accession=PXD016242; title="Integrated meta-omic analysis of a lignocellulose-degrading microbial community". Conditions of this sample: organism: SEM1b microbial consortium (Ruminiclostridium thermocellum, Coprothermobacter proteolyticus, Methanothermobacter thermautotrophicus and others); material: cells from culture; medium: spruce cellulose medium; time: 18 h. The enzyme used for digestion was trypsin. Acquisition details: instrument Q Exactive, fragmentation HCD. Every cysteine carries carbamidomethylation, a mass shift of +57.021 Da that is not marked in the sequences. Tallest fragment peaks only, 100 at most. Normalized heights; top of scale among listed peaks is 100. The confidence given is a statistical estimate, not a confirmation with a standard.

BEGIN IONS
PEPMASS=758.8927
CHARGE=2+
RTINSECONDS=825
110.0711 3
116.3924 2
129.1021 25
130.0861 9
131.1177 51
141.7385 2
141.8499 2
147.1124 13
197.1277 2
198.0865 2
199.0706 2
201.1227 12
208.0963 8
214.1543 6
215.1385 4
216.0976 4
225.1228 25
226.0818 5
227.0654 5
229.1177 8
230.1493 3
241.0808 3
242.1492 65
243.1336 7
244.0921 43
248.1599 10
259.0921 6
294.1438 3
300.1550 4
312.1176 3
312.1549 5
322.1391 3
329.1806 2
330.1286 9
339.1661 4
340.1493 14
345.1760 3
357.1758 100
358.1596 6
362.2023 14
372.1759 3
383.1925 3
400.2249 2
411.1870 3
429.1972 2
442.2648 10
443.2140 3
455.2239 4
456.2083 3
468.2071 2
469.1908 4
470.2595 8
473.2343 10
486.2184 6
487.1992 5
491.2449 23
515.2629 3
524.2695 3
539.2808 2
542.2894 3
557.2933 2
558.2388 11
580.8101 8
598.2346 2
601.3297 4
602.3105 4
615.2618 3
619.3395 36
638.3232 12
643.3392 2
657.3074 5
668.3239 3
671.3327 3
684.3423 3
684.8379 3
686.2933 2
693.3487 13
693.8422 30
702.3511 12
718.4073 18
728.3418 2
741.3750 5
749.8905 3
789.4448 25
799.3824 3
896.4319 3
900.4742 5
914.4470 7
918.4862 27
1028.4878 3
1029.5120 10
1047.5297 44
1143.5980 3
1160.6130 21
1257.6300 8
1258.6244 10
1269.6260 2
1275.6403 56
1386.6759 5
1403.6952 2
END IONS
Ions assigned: 147.1124: y1 +K, 248.1599: y2 +T, 362.2023: y3 +N, 491.2449: y4 +E, 619.3395: y5 +K, 718.4073: y6 +V, 789.4448: y7 +A, 918.4862: y8 +E, 1047.5297: y9 +E, 524.2695: y9²⁺, 1160.6130: y10 +I, 580.8101: y10²⁺, 1275.6403: y11 +D, 638.3232: y11²⁺, 1403.6952: y12 +Q, 702.3511: y12²⁺, 242.1492: b2 +IQ, 357.1758: b3 +D, 470.2595: b4 +I, 728.3418: b6 +EE, 799.3824: b7 +A, 1269.6260: b11, 129.1021: y1-H2O, 130.0861: y1-NH3, 230.1493: y2-H2O, 345.1760: y3-NH3, 473.2343: y4-H2O, 601.3297: y5-H2O, 602.3105: y5-NH3, 900.4742: y8-H2O, 1029.5120: y9-H2O, 515.2629: y9-H2O²⁺, 1257.6300: y11-H2O, 1258.6244: y11-NH3, 1386.6759: y12-NH3, 693.3487: y12-H2O²⁺, 693.8422: y12-NH3²⁺, 225.1228: b2-NH3, 339.1661: b3-H2O, 340.1493: b3-NH3, 214.1543: a2, 329.1806: a3, 442.2648: a4, 749.8905: p-H2O²⁺, 198.0865: internal-NT-H2O, 201.1227: internal-DI-CO, 215.1385: internal-IE-CO, 216.0976: internal-NT, 229.1177: internal-DI, 241.0808: internal-EE-H2O, 243.1336: internal-IE, 244.0921: internal-QD, 259.0921: internal-EE, 300.1550: internal-EAV, 312.1176: internal-EEA-H2O, 330.1286: internal-EEA, 358.1596: internal-DIE, 372.1759: internal-IEE, 429.1972: internal-EEAV, 443.2140: internal-IEEA, 486.2184: internal-QDIE, 487.1992: internal-DIEE
Ranked matches:
* IQDIEEAVKENTK (99%)
Modified residues: none; Explained intensity: 82%; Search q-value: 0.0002; Protein match: Cys/Met metabolism pyridoxal-phosphate-dependent protein (Cthe_2799, A3DJ69); Location: 133-145; Precursor neutral mass: 1515.771 Da; Stretches of unproven order: none